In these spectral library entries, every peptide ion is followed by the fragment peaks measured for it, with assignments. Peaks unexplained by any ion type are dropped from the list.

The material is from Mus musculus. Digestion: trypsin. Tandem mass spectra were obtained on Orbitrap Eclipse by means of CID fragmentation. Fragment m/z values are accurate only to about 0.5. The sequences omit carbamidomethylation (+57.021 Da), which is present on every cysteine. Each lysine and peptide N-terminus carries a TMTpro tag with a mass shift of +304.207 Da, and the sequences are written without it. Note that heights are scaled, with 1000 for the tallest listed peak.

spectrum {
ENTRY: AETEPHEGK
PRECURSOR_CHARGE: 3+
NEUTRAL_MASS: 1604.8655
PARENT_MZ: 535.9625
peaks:
387.81, 124 [y4++] / 427.36, 128 [y5-H2O++] / 434.37, 25 [y1-NH3] / 436.39, 1000 [y5++] / 451.45, 91 [y1] / 485.48, 300 [b6++] / 501.00, 195 [y6++] / 505.41, 91 [b2] /
508.42, 433 [y2] / 549.84, 153 [b7++] / 637.49, 377 [y3] / 717.55, 156 [b4-H2O] / 735.41, 833 [b4] / 736.42, 92 [b4 13C] / 774.48, 49 [y4]
}
Est. probability: 99%

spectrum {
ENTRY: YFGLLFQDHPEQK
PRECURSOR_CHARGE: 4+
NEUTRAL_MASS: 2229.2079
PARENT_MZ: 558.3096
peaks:
393.49, 119 [b4++] / 445.15, 221 [y8+++] / 449.76, 151 [b5++] / 482.85, 252 [y9+++] / 523.65, 140 [b6++] / 529.55, 150 [y6++] / 593.61, 285 [y7++] / 667.19, 1000 [y8++] /
672.37, 120 [b3] / 673.30, 42 [b3 13C] / 723.35, 174 [y9++] / 785.51, 287 [b4] / 786.50, 151 [b4 13C] / 898.62, 103 [b5] / 899.57, 51 [b5 13C]
}
Est. probability: 99%

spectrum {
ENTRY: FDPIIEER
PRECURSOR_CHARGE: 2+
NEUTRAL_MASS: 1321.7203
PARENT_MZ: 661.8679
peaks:
304.23, 110 [y2] / 452.36, 33 [b1] / 567.46, 773 [b2] / 652.97, 90 [precursor-H2O++] / 756.43, 1000 [y6] / 757.37, 97 [y6 13C] / 777.45, 71 [b4] / 871.55, 33 [y7] /
890.60, 60 [b5] / 1019.61, 155 [b6] / 1020.52, 17 [b6 13C] / 1148.60, 108 [b7]
}
Est. probability: 99%